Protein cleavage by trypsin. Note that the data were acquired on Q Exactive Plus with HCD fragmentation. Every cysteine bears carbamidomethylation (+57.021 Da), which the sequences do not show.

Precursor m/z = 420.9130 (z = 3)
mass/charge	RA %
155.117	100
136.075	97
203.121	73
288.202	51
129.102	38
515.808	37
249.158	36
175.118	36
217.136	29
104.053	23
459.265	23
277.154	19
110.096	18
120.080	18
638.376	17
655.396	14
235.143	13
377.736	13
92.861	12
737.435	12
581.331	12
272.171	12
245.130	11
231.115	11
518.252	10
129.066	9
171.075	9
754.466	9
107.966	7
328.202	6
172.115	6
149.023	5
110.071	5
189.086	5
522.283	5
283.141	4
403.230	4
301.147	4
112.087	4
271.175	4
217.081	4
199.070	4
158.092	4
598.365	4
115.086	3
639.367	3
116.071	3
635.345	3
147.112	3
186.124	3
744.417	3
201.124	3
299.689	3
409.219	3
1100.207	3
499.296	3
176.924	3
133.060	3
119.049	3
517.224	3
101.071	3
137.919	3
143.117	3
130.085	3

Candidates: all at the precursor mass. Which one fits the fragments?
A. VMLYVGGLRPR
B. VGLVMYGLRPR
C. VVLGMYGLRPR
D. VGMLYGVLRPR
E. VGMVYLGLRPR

VMLYVGGLRPR, choice A. Matches (b and y ions) = 11 for A, 4 for B, 4 for C, 3 for D and 4 for E.

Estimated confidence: 0.99
Ions assigned: 175.118 -> y1+ +R, 272.171 -> y2+ +P, 299.689 -> y5++ +GLR, 655.396 -> y6+ +G, 328.202 -> y6++, 754.466 -> y7+ +V, 377.736 -> y7++, 459.265 -> y8++ +Y, 515.808 -> y9++ +L, 581.331 -> y10++ +M, 231.115 -> b2+ +VM, 158.092 -> y1-NH3+, 638.376 -> y6-NH3+, 737.435 -> y7-NH3+, 203.121 -> a2+, 217.136 -> internal-ML-CO, 245.130 -> internal-ML, 249.158 -> internal-LY-CO, 277.154 -> internal-LY, 104.053 -> immonium M, 112.087 -> immonium R-NH3, 136.075 -> immonium Y